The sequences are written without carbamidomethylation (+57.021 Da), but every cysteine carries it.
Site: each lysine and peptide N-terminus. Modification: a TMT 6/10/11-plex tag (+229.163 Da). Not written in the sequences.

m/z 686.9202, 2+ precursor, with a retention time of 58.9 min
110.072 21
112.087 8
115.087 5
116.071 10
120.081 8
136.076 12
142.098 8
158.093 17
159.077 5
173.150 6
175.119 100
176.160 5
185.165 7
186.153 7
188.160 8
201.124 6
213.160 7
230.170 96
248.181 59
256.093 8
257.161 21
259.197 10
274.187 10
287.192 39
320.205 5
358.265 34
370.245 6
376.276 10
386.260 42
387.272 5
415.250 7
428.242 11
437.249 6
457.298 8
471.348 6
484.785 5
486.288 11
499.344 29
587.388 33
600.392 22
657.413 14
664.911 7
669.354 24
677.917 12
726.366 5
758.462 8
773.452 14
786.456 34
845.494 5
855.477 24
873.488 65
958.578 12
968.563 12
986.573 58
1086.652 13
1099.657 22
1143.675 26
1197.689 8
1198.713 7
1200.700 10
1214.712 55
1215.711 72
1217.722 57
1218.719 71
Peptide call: GVLTGESLIVR
Probability correct: 0.99
Mods: only the fixed ones
Molecular formula: C58[13C]4H110N15[15N]O18
Share of listed intensity explained: 58%
Backbone bonds with an ion: 10 of 10
Interpreted peaks:
  175.119 y1
  230.170 whole tag
  873.488 b7
  986.573 b8
  386.260 b2
  287.192 b1
  786.456 b6
  358.265 a2
  587.388 y5
  499.344 b3
  855.477 b7-H2O
  600.392 b4
  1099.657 b9
  257.161 y2-NH3
  158.093 y1-NH3
  773.452 y7
  657.413 b5
  1086.652 y10
  968.563 b8-H2O
  677.917 precursor-H2O++
  958.578 a8
  259.197 a1
  274.187 y2
  112.087 imm(R-NH3)
  758.462 a6
  213.160 int. VL
  185.165 int. VL-CO
  201.124 int. SL
  370.245 y3-NH3
  471.348 a3
  845.494 a7
  387.272 y3
  159.077 int. TG

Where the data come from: Organism: Synechococcus elongatus PCC 7942 = FACHB-805. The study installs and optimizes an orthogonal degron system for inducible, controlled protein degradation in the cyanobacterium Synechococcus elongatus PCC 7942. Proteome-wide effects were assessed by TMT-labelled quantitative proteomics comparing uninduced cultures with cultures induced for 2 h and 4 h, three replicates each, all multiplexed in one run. Digest: trypsin.